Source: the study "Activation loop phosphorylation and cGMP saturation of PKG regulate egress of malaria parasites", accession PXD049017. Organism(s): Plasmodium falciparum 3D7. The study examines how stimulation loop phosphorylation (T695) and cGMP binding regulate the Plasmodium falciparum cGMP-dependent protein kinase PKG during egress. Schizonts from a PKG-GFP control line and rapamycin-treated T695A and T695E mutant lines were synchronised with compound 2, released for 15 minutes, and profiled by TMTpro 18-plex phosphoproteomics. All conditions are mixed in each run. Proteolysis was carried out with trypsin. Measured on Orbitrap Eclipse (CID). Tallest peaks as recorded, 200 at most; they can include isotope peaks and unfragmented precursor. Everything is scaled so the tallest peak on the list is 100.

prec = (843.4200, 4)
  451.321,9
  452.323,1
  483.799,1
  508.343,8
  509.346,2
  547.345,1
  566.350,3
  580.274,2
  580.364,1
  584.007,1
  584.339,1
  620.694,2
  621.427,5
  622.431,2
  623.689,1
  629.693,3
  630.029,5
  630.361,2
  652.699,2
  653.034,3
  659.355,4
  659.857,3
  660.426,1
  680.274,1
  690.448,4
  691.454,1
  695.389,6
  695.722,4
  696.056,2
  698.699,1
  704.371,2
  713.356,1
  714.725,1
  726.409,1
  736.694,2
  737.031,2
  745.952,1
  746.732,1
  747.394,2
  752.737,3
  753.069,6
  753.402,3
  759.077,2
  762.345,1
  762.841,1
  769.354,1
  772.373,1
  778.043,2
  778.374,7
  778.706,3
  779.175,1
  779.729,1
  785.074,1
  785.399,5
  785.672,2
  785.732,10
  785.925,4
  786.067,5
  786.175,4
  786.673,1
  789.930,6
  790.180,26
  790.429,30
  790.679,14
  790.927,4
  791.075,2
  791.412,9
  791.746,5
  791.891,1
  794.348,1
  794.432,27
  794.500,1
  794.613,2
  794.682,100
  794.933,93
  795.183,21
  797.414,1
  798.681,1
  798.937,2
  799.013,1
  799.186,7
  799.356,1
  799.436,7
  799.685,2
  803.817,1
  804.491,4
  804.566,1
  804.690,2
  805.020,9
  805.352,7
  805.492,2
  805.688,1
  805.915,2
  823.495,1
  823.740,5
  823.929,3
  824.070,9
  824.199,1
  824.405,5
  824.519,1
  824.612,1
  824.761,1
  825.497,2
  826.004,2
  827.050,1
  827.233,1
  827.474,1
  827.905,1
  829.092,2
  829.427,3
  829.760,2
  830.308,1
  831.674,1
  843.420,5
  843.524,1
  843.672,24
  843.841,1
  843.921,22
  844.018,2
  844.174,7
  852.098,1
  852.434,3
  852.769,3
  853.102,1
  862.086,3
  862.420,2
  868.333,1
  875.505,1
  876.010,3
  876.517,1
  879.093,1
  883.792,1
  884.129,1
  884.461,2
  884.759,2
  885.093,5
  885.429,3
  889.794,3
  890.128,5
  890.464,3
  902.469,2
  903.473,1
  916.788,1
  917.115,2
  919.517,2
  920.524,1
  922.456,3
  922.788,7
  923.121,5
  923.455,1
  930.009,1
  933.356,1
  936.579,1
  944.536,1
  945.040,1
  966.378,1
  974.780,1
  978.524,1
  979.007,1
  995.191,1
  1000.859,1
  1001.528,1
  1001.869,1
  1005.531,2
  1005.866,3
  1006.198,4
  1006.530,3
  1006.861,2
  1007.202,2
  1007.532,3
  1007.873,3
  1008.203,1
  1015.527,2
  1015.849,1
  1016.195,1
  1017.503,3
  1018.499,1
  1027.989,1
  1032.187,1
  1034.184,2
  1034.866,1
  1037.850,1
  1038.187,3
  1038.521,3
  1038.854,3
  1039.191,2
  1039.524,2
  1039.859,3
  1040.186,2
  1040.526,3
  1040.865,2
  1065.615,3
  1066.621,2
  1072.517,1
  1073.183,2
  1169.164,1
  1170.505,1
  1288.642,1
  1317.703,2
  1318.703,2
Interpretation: [TMTpro]-EIIYLEHDK[TMTpro]HS[Phospho]QGDDNS[Phospho]LGK[TMTpro]
Estimated confidence: 90%
Precursor error: +1.3 ppm; Matched intensity: 16%; Observed mass: 3369.651 Da; Order not fixed by the main ion series: E1-I2, H7-D8, S11-D14, N16-S17
Annotation: 451.321 [y1], 452.323 [y1 M+1], 508.343 [y2], 509.346 [y2 M+1], 547.345 [b2], 584.007 [b9^3+], 584.339 [b9^3+ M+1], 621.427 [y3], 622.431 [y3 M+1], 629.693 [b10^3+], 630.029 [b10^3+ M+1], 630.361 [b10^3+ M+2], 659.355 [b8^2+], 659.857 [b8^2+ M+1], 660.426 [b3], 690.448 [y4-H3PO4], 691.454 [y4-H3PO4 M+1], 762.345 [y11-H3PO4^2+], 762.841 [y11-H3PO4^2+ M+1], 769.354 [y14^3+], 785.399 [b14^3+], 785.732 [b14^3+ M+1], 786.067 [b14^3+ M+2], 804.491 [y5-H3PO4], 823.495 [b4], 823.740 [b15^3+], 824.070 [b15^3+ M+1], 824.405 [b15^3+ M+2], 843.420 [parent^4+], 875.505 [b9^2+], 884.461 [y5-H2O], 902.469 [y5], 903.473 [y5 M+1], 919.517 [y6-H3PO4], 920.524 [y6-H3PO4 M+1], 936.579 [b5], 1017.503 [y6], 1018.499 [y6 M+1], 1065.615 [b6], 1066.621 [b6 M+1], 1317.703 [b8], 1318.703 [b8 M+1]